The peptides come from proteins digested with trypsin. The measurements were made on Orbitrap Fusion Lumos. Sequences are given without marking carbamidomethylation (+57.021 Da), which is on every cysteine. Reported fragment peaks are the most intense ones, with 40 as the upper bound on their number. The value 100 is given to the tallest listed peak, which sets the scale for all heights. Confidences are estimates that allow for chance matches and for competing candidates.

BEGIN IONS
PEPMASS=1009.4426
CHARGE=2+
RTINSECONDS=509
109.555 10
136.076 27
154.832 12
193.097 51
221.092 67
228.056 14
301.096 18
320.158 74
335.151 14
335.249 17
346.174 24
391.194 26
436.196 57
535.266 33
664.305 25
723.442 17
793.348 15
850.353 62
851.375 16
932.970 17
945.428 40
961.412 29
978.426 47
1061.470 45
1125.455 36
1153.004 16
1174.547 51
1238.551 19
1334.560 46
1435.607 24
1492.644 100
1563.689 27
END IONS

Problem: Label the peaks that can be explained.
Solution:
335.151: y2 +CR
436.196: y3 +T
535.266: y4 +V
664.305: y5 +E
793.348: y6 +E
978.426: y8 +QG
1125.455: y9 +M[Oxidation]
1238.551: y10 +L
221.092: b2 +GY
320.158: b3 +V
391.194: b4 +A
961.412: y8-NH3
1061.470: y9-CH4SO
1174.547: y10-CH4SO
1492.644: y13-CH4SO
1563.689: y14-CH4SO
193.097: a2
136.076: immonium Y

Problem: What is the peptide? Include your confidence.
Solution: GYVAAGTCLM[Oxidation]QGEEVTCR, firm